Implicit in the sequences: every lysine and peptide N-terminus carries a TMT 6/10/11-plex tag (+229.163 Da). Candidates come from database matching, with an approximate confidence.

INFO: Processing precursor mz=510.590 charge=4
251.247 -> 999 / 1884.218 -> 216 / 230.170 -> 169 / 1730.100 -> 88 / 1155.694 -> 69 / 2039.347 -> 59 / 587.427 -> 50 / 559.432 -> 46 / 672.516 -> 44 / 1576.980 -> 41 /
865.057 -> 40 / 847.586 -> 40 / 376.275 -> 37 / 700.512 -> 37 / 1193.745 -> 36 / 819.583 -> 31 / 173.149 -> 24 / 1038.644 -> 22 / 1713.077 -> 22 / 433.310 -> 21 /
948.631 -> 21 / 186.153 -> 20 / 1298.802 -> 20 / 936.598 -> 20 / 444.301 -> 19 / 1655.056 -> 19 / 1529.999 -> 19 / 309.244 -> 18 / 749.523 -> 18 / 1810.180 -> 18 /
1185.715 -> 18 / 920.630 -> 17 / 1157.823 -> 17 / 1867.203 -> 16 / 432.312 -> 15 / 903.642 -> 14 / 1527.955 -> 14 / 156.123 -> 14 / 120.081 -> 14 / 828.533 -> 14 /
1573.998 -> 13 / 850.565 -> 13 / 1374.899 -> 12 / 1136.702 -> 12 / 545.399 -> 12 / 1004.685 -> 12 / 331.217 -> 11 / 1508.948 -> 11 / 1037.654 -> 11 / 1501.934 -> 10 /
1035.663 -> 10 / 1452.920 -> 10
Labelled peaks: 230.170 (intact tag) | 2039.347 (p) | 587.427 (b1) | 559.432 (a1) | 672.516 (a2) | 847.586 (b3) | 376.275 (y1) | 700.512 (b2) | 1193.745 (b7) | 819.583 (a3) | 948.631 (b4) | 920.630 (a4) | 903.642 (y4) | 120.081 (F immonium) | 1136.702 (b6) | 1004.685 (y5) | 1035.663 (b5) | 1452.920 (y9)
Leading candidate: KLFTSTGLKK
How sure: 99%
Chemical formula: C84[13C]16H171N17[15N]4O22
Matched intensity: 26%
Bond coverage: 8 of 9
Protein: A-kinase anchor protein 12 (AKAP12, Q02952)
Position in protein: 518-527
Species: Homo sapiens
Observed mass: 2038.331 Da
Order not shown by the fragments: L8-K9

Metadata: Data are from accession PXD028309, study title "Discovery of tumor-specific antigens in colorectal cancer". Species sampled: Homo sapiens. Conditions of this sample: material: colon tissue (tumor and matched normal adjacent tissue); clinical group: colorectal cancer patient; extract: MHC class I immunoprecipitation (W6/32); tmt channels: normal adjacent tissue (126) and tumor (127N). The digest was prepared with trypsin. Data were collected on Orbitrap Exploris 480.